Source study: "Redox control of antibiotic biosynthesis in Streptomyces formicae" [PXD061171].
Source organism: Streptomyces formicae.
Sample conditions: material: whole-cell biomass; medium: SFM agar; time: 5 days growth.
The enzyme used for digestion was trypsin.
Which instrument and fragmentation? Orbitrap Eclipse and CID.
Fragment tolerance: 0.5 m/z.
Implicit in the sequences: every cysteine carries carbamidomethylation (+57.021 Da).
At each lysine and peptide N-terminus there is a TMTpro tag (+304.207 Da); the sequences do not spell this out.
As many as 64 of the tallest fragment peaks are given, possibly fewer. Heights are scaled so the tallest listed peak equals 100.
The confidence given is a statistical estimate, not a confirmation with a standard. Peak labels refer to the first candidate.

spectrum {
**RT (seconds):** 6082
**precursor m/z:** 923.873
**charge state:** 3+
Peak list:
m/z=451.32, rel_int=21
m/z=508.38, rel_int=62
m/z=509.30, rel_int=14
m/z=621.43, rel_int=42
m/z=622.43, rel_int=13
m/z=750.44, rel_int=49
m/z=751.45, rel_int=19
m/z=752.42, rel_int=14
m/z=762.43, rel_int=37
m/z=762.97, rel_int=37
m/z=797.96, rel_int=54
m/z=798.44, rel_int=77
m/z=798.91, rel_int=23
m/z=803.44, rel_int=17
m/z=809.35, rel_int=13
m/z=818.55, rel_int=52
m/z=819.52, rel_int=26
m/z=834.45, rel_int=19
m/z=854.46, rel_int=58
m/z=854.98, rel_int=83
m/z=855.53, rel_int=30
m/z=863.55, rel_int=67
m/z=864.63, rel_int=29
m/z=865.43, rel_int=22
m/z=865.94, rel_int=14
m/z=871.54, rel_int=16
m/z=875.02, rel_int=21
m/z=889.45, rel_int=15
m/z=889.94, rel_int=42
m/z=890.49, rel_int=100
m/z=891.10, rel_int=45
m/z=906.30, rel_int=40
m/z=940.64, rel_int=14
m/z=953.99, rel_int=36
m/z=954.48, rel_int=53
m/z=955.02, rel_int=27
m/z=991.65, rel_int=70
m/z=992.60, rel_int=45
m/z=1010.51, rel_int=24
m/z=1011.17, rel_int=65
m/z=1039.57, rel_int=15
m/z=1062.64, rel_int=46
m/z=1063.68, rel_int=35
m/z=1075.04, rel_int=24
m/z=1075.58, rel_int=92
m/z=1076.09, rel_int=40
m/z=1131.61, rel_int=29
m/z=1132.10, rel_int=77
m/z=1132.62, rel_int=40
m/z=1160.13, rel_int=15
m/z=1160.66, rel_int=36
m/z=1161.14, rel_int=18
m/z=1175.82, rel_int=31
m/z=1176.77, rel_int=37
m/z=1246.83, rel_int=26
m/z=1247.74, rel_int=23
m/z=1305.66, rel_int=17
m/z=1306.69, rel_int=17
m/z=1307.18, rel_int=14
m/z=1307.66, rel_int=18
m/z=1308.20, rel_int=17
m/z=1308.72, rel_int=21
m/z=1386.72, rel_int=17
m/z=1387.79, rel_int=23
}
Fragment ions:
451.32 → y1
508.38 → y2
621.43 → y3
750.44 → y4
863.55 → y5
991.65 → y7
1062.64 → y8
1175.82 → y9
1246.83 → y10
818.55 → b5
1386.72 → b11
762.43 → b12++
798.44 → b13++
854.98 → b14++
890.49 → b15++
954.48 → b17++
1010.51 → b18++
1075.58 → b19++
1132.10 → b20++
1160.13 → b21++
509.30 → y2 iso1
622.43 → y3 iso1
751.45 → y4 iso1
819.52 → b5 iso1
864.63 → y5 iso1
992.60 → y7 iso1
1063.68 → y8 iso1
1247.74 → y10 iso1
Possible identities:
#1 TEGIIPAIESAHALAGALELGK [50%]
#2 TEGIIPAIESAHALAGALEIGK [50%]
I/L variants: identical fragment masses.
Precursor neutral mass: 2768.597 Da